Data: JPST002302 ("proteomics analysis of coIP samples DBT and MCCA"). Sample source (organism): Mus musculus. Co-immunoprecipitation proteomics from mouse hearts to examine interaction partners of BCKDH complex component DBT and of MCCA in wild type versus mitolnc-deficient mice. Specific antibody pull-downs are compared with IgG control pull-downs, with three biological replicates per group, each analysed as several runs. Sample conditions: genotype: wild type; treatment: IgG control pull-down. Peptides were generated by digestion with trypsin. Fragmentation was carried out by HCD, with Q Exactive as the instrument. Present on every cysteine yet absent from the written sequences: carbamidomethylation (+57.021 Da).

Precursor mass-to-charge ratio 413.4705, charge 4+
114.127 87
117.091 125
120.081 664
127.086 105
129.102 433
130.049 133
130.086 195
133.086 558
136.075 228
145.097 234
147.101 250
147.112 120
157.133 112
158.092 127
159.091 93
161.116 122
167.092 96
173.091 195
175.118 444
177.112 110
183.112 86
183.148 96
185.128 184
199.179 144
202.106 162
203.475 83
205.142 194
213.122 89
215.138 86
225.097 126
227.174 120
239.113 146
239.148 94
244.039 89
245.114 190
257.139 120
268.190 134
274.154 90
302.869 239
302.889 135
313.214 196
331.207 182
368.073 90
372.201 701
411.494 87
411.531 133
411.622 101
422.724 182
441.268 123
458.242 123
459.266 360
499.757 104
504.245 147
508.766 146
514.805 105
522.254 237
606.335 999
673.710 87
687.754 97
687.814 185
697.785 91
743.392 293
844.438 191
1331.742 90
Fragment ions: 120.081 (immonium F) | 136.075 (immonium Y) | 145.097 (internal TA-CO) | 158.092 (y1-NH3) | 173.091 (internal TA) | 175.118 (y1) | 215.138 (internal IT) | 239.113 (internal TH) | 274.154 (b2-H2O) | 331.207 (y3) | 372.201 (y6²⁺) | 422.724 (y7²⁺) | 458.242 (y8²⁺) | 459.266 (y4) | 499.757 (y9-H2O²⁺) | 504.245 (b4-H2O) | 508.766 (y9²⁺) | 522.254 (b4) | 606.335 (y5) | 743.392 (y6) | 844.438 (y7)
Leading candidate: KYTEITATHFQGVR
Posterior probability: 99%
Formula: C74H115N21O22; Matched intensity: 49%; Cleavages seen: 9 of 13; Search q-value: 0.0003; Protein: Glycogen debranching enzyme (Agl, F8VPN4); Protein positions: 511-524; Species: Mus musculus; Observed mass: 1649.853 Da; Order not shown by the fragments: K1-E4, G12-V13